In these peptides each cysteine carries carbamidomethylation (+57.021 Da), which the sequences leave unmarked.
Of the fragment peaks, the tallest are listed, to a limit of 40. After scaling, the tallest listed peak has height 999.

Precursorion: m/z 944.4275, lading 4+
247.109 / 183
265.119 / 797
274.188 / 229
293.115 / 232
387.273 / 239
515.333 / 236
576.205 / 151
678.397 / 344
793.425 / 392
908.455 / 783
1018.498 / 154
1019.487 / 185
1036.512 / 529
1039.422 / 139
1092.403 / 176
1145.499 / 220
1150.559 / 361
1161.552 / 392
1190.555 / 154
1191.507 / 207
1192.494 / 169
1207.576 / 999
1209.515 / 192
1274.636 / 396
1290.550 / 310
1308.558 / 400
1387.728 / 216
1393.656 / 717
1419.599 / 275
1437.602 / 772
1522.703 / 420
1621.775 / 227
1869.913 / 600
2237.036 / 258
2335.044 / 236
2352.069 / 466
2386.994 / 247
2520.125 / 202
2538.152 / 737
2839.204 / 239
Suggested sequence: no reliable match

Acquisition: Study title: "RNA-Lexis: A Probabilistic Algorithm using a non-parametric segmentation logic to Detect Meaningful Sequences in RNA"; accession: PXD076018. The sample is from Homo sapiens. Proteins were cut into peptides with trypsin. MS/MS acquired on Orbitrap Exploris 480. Fragment m/z values are singly charged equivalents where a charge could be assigned, and as recorded otherwise.